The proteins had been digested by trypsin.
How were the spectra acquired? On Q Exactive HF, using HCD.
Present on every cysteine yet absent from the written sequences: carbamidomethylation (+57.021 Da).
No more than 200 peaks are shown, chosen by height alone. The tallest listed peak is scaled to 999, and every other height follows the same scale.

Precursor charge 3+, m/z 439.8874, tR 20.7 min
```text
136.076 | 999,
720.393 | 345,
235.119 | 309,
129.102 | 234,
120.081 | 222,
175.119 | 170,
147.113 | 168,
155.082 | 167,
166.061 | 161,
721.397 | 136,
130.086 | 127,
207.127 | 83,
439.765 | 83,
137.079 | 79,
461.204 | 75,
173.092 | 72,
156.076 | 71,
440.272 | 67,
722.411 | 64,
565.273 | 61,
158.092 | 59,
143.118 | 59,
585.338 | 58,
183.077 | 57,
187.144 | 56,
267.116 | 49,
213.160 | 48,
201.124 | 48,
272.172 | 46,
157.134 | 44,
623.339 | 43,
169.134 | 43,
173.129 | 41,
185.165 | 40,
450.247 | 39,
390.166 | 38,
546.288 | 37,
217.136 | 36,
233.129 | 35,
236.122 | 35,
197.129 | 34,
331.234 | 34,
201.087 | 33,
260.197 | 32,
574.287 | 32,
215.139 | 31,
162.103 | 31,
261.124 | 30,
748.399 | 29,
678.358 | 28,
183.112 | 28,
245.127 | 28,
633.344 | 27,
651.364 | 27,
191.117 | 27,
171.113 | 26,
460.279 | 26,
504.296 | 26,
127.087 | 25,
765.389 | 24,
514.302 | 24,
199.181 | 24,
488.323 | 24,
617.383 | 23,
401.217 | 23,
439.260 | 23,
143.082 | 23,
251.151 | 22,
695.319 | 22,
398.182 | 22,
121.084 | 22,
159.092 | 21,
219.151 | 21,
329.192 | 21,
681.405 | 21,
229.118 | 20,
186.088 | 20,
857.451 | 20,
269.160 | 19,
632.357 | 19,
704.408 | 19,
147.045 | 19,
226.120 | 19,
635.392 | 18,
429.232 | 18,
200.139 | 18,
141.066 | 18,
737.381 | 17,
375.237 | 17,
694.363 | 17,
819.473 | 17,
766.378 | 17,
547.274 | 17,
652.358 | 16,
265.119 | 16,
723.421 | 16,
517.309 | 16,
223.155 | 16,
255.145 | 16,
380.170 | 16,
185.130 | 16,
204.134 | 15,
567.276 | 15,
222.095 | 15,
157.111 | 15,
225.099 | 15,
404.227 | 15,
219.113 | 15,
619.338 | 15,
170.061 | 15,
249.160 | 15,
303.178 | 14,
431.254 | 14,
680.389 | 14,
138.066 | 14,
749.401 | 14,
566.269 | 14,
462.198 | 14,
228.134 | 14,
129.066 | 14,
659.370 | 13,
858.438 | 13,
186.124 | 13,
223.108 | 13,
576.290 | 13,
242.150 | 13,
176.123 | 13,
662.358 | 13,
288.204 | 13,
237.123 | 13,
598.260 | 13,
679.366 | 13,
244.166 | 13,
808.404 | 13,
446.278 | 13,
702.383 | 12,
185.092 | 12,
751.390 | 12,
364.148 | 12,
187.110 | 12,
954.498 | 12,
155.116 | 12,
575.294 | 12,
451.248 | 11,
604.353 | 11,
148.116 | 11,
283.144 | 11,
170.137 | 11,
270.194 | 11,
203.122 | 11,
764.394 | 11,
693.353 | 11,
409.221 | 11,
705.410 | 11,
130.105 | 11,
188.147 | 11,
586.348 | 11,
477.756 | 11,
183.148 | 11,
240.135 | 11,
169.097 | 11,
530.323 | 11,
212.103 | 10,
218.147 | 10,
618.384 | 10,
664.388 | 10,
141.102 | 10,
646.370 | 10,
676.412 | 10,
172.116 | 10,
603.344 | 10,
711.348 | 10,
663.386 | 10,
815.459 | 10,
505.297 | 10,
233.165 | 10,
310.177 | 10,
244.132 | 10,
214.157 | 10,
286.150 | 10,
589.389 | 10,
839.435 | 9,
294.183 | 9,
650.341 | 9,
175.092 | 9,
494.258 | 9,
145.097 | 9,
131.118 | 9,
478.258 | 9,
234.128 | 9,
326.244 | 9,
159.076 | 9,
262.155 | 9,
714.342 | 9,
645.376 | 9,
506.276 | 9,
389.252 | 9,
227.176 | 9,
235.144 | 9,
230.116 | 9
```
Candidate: EAYPHPYEALK
Match probability: 0.99
Could also be: none close
Modifications: none
Chemical formula: C62H88N14O18
Theoretical neutral mass: 1316.6401 Da
Error: +0.2 ppm
Share of listed intensity explained: 38%
Cleavages seen: 9 of 10
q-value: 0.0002
Measured neutral mass: 1316.640 Da
Order not fixed by the main ion series: E1-A2
Ions assigned:
y1-H2O+: 129.102
y1-NH3+: 130.086
y1-H2O+ isotope: 130.105
Y immonium: 136.076
Y immonium isotope: 137.079
y1+: 147.113
y1+ isotope: 148.116
a2+: 173.092
b2-H2O+: 183.077
b2+: 201.087
y2+: 260.197
y3+: 331.234
b3+: 364.148
internal PYE: 390.166
internal YPH: 398.182
y7++: 429.232
y4+: 460.279
b4+: 461.204
y8++: 477.756
y8++ isotope: 478.258
internal PYEAL: 574.287
internal PYEAL isotope: 575.294
b5+: 598.260
y5+: 623.339
b6+: 695.319
y6-H2O+: 702.383
y6+: 720.393
y6+ isotope: 721.397
y7-H2O+: 839.435
y7+: 857.451
y8+: 954.498
Likely also present: RSFLLSR (2+, m/z 439.76): y1+ 175.119, y3+ 375.237, y4+ 488.323, b4+ 504.296, y5+ 635.392, b6+ 704.408